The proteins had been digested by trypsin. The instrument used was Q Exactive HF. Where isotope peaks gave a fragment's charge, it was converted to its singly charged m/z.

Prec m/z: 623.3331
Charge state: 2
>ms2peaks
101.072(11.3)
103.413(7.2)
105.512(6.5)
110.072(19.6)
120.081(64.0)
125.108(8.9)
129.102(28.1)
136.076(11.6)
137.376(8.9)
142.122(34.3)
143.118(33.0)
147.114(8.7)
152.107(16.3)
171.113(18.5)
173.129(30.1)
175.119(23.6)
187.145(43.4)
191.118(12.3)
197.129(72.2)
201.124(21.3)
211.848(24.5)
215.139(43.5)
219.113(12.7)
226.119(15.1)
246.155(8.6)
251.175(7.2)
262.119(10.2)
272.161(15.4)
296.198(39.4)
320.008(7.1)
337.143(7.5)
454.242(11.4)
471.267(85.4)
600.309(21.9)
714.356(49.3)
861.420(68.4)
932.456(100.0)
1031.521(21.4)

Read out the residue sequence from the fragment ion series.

A precursor at m/z 623.3331 with charge 2+ means a neutral mass of 1244.652 Da.

From a start of water plus a proton (19.018), the y ions read from the C-terminal end:
y1 175.119: +156.101 = R
y2 246.155: +71.036 = A
y4 471.267: +225.112 = perhaps P + Q (order unknown)
y5 600.309: +129.042 = E
y6 714.356: +114.047 = N
y7 861.420: +147.064 = F
y8 932.456: +71.036 = A
y9 1031.521: +99.065 = V
End of the y ladder to MH+: 214.14 = perhaps L/I + T (order unknown)

The steps fix [214.14]VAFNE[225.112]AR, where a mass stands for residues that they leave open.

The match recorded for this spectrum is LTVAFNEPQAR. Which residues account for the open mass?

- LT: calculated 214.132, observed 214.14
- PQ: calculated 225.111, observed 225.112
Whole peptide: calculated 1244.651 Da, measured 1244.652.

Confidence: secure
Fragment assignments: y_8 (932.456), y_4 (471.267), b_2-H2O (197.129), y_7 (861.420), imm. F (120.081), y_6 (714.356), b_2 (215.139), a_2 (187.145), b_3-H2O (296.198), internal VA-CO (143.118), internal TV-CO (173.129), y_1 (175.119), y_5 (600.309), y_9 (1031.521), internal TV (201.124), internal VA (171.113), internal TVA (272.161), internal PQ (226.119), internal AF (219.113), internal AF-CO (191.118), y_4-NH3 (454.242), imm. Q (101.072), internal FN (262.119), y_2 (246.155)